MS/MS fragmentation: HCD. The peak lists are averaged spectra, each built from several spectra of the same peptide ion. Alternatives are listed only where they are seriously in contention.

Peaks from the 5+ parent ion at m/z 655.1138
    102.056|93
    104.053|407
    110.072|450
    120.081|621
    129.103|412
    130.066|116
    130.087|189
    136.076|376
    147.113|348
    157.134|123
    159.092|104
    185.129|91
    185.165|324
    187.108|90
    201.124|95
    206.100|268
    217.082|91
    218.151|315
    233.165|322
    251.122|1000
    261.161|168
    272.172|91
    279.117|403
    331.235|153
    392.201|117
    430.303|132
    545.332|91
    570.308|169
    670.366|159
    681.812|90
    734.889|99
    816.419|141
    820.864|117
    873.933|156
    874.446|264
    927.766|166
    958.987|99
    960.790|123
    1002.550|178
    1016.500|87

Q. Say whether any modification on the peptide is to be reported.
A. Modified: yes (carbamidomethylation on C8).

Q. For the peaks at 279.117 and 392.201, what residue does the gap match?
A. The step is 113.084; leucine or isoleucine (L/I) has residue mass 113.084 and matches it.

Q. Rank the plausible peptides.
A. MFLVDSHC[Carbamidomethyl]HLDGLDYESLHKDVDDVLAK
Certainty: 99%
Lower-ranked matches: none

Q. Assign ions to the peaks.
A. imm(E) (102.056), imm(M) (104.053), imm(H) (110.072), imm(F) (120.081), y1-H2O (129.103), y1-NH3 (130.087), imm(Y) (136.076), y1 (147.113), LA-CO internal (157.134), LA internal (185.129), y2-NH3 (201.124), ES internal (217.082), y2 (218.151), FL-CO internal (233.165), a2 (251.122), FL internal (261.161), b2 (279.117), y3 (331.235), b3 (392.201), y4 (430.303), y5 (545.332), y10²⁺ (570.308), y12²⁺ (670.366), y13²⁺ (734.889), y14²⁺ (816.419), b14²⁺ (820.864), y15²⁺ (873.933), y8 (874.446), y24³⁺ (927.766), y17²⁺ (958.987), y25³⁺ (960.790), y9 (1002.550), y18²⁺ (1016.500)

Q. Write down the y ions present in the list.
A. y1, y2, y3, y4, y5, y8, y9, y10, y12, y13, y14, y15, y17, y18, y24 and y25.

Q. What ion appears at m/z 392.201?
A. The peak at m/z 392.201 is the ion b3, which here means the first 3 residues (MFL), charge 1+.

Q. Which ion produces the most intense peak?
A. Ion: a2. m/z: 251.122. Corresponds to the first 2 residues (MF), charge 1+, minus CO.